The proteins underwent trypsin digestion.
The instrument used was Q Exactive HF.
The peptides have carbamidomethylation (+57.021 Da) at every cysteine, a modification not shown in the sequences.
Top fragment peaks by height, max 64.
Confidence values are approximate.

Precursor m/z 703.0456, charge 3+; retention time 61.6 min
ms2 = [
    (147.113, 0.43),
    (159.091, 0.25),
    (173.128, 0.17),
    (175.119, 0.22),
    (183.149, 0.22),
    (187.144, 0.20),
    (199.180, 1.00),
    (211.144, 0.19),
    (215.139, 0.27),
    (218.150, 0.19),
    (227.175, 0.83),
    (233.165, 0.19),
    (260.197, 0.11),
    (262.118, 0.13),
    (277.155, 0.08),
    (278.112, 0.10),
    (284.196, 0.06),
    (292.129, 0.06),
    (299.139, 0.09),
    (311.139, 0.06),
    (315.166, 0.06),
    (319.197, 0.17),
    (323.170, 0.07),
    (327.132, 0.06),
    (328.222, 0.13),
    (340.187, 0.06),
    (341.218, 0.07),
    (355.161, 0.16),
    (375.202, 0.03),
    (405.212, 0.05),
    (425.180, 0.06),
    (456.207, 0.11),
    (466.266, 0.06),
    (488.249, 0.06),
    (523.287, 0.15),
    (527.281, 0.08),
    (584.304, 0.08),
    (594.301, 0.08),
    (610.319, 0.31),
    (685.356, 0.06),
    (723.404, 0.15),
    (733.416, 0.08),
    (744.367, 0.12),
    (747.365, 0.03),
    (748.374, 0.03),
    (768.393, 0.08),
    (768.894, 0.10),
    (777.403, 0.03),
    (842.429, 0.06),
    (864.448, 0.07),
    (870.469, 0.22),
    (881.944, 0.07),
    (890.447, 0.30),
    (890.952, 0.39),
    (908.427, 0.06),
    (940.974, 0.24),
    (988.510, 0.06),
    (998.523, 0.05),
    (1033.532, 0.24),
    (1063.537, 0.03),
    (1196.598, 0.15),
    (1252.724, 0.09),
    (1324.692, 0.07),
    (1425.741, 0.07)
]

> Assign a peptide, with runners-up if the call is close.
ILTPEQTKYYFLSGFTAK (99%)

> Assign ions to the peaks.
- 147.113: y1
- 187.144: internal LT-CO
- 199.180: a2
- 215.139: internal LT
- 218.150: y2
- 227.175: b2
- 292.129: internal SGF
- 299.139: internal YY-CO
- 311.139: internal YF
- 319.197: y3
- 327.132: internal YY
- 328.222: b3
- 355.161: internal PEQ
- 405.212: internal FLSG
- 456.207: internal TPEQ
- 466.266: y4
- 523.287: y5
- 584.304: internal PEQTK
- 610.319: y6
- 723.404: y7
- 747.365: internal PEQTKY
- 768.393: y13-H2O²⁺
- 768.894: y13-NH3²⁺
- 777.403: y13²⁺
- 870.469: y8
- 881.944: y15-NH3²⁺
- 890.447: y15²⁺
- 890.952: y15²⁺ iso1
- 940.974: y16²⁺
- 988.510: y17-H2O²⁺
- 1033.532: y9
- 1196.598: y10
- 1324.692: y11
- 1425.741: y12

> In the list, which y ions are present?
y1, y2, y3, y4, y5, y6, y7, y8, y9, y10, y11, y12, y13, y15 and y16.